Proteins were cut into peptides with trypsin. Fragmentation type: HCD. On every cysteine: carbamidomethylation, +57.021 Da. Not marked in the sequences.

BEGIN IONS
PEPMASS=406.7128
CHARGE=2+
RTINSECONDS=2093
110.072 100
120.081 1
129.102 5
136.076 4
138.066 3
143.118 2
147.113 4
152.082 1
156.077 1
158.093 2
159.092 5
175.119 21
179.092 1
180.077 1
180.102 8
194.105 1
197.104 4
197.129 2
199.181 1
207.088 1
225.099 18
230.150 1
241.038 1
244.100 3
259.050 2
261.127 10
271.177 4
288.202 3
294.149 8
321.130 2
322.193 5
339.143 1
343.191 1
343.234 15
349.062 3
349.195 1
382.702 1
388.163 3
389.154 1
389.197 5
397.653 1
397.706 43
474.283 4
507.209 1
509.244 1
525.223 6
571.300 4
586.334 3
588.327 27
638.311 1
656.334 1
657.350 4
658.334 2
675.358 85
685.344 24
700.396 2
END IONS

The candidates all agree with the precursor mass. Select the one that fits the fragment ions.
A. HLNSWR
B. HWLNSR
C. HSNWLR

Answer: C
Matching b and y ions: 3 for A, 3 for B and 9 for C.

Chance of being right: 99%
Ions assigned: H immonium at 110.072, y1-NH3 at 158.093, W immonium at 159.092, y1 at 175.119, a2 at 197.104, b2-H2O at 207.088, b2 at 225.099, y2-NH3 at 271.177, y2 at 288.202, b3-H2O at 321.130, b3 at 339.143, int SNW at 388.163, precursor-H2O^2 at 397.706, y3 at 474.283, b4-H2O at 507.209, b4 at 525.223, y4-NH3 at 571.300, y4 at 588.327, b5 at 638.311, y5-H2O at 657.350, y5-NH3 at 658.334, y5 at 675.358